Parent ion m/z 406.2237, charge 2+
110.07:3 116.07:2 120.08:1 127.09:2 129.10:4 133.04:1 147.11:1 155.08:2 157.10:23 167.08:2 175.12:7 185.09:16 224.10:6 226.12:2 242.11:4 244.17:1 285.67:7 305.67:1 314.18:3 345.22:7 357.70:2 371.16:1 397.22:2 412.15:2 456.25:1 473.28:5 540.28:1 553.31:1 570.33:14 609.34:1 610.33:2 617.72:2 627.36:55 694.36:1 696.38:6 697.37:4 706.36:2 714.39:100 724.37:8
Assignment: PSGPQGIR
Assignment confidence: 99%
Next best: none
PTMs: none; Chemical formula: C34H58N12O11; Monoisotopic mass: 810.4348 Da; Matched intensity: 90%; Cleavages seen: 6 of 7; Measured neutral mass: 810.433 Da; Cleavage: one end was not made by the enzyme; Order not shown by the fragments: G6-I7
Fragment ions:
714.39: y7
627.36: y6
157.10: a2
185.09: b2
570.33: y5
345.22: y3
285.67: y5++
175.12: y1
696.38: y7-H2O
224.10: b3-H2O
473.28: y4
697.37: y7-NH3
242.11: b3
314.18: y6++
127.09: internal GP-CO
167.08: b2-H2O
610.33: y6-NH3
155.08: internal GP
397.22: p-H2O++
226.12: internal PQ
357.70: y7++
456.25: y4-NH3
553.31: y5-NH3
305.67: y6-NH3++

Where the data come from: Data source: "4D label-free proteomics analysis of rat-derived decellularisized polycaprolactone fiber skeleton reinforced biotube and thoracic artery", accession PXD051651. Sample origin: Rattus norvegicus. The sample: material: decellularized polycaprolactone fiber reinforced biotube. The enzyme used for digestion was trypsin. Note that the data were acquired on Orbitrap Fusion with HCD fragmentation.